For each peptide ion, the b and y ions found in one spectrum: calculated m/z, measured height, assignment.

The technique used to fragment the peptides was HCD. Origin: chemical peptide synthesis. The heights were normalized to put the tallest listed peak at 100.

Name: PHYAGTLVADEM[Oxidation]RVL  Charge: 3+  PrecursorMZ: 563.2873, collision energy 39
132.102:15 = y(1)
231.170:5 = y(2)
235.119:100 = b(2)
314.148:3 = b(6)++
370.690:2 = b(7)++
387.271:14 = y(3)
398.182:21 = b(3)
469.219:14 = b(4)
526.241:15 = b(5)
534.307:22 = y(4)
627.289:55 = b(6)
663.349:20 = y(5)
740.373:53 = b(7)
778.376:28 = y(6)
839.441:5 = b(8)
849.413:35 = y(7)
948.482:5 = y(8)

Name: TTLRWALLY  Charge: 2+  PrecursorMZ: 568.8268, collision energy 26
182.081:58 = y(1)
203.103:4 = b(2)
295.165:38 = y(2)
365.206:5 = b(6)++
408.249:5 = y(3)
421.748:21 = b(7)++
472.288:4 = b(4)
478.290:17 = b(8)++
658.367:2 = b(5)
729.404:19 = b(6)
821.467:2 = y(6)
842.488:100 = b(7)
934.551:7 = y(7)
955.572:59 = b(8)

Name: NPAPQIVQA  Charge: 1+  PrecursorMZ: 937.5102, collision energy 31
212.103:61 = b(2)
218.114:11 = y(2)
283.140:32 = b(3)
317.182:6 = y(3)
380.193:7 = b(4)
430.266:6 = y(4)
508.251:21 = b(5)
621.336:31 = b(6)
655.377:100 = y(6)
720.404:22 = b(7)
726.414:6 = y(7)
823.467:12 = y(8)
848.462:6 = b(8)

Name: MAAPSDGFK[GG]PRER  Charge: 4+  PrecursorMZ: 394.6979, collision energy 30
175.119:12 = y(1)
203.085:15 = b(2)
274.122:20 = b(3)
279.161:18 = y(4)++
304.162:3 = y(2)
316.179:4 = y(6)+++
335.186:2 = y(7)+++
371.175:2 = b(4)
400.230:20 = y(5)++
434.890:32 = y(10)+++
458.207:2 = b(5)
473.764:25 = y(6)++
502.275:100 = y(7)++
557.315:4 = y(4)
559.789:42 = y(8)++
603.305:65 = y(9)++
651.831:30 = y(10)++
687.350:1 = y(11)++

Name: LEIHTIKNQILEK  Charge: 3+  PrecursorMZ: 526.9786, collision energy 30
147.113:31 = y(1)
243.134:78 = b(2)
276.155:19 = y(2)
372.716:4 = y(6)++
389.239:20 = y(3)
436.764:17 = y(7)++
475.277:6 = b(8)++
493.277:11 = b(4)
502.324:15 = y(4)
539.306:15 = b(9)++
543.830:33 = y(9)++
594.325:17 = b(5)
595.848:11 = b(10)++
612.359:83 = y(10)++
630.382:11 = y(5)
652.390:6 = b(11)++
668.901:100 = y(11)++
707.409:9 = b(6)
716.912:6 = b(12)++
733.422:74 = y(12)++
744.425:30 = y(6)
835.504:6 = b(7)
872.520:17 = y(7)
985.604:7 = y(8)
1077.605:6 = b(9)
1086.652:20 = y(9)
1190.689:4 = b(10)

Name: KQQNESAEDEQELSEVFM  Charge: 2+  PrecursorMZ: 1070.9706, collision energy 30
150.058:10 = y(1)
257.161:5 = b(2)
297.127:91 = y(2)
385.219:15 = b(3)
396.195:9 = y(3)
499.262:9 = b(4)
515.725:6 = b(9)++
525.238:3 = y(4)
580.247:17 = b(10)++
612.270:4 = y(5)
628.305:34 = b(5)
644.276:27 = b(11)++
708.797:100 = b(12)++
715.337:17 = b(6)
765.339:28 = b(13)++
786.374:29 = b(7)
808.855:20 = b(14)++
873.377:12 = b(15)++
915.417:34 = b(8)
922.911:6 = b(16)++
982.455:2 = y(8)
1030.444:25 = b(9)
1159.486:27 = b(10)
1287.545:17 = b(11)
1416.587:8 = b(12)
1529.671:2 = b(13)

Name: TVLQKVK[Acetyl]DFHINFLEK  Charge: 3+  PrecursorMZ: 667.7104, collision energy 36
147.113:53 = y(1)
201.123:100 = b(2)
276.155:28 = y(2)
314.207:14 = b(3)
389.239:18 = y(3)
450.751:17 = y(7)++
524.285:12 = y(8)++
536.308:14 = y(4)
650.351:41 = y(5)
666.851:14 = y(10)++
716.385:19 = y(11)++
733.412:16 = b(12)++
763.435:38 = y(6)
780.433:37 = y(12)++
806.946:6 = b(13)++
900.494:24 = y(7)
1047.562:13 = y(8)
1162.589:16 = y(9)
1332.695:22 = y(10)
1431.763:8 = y(11)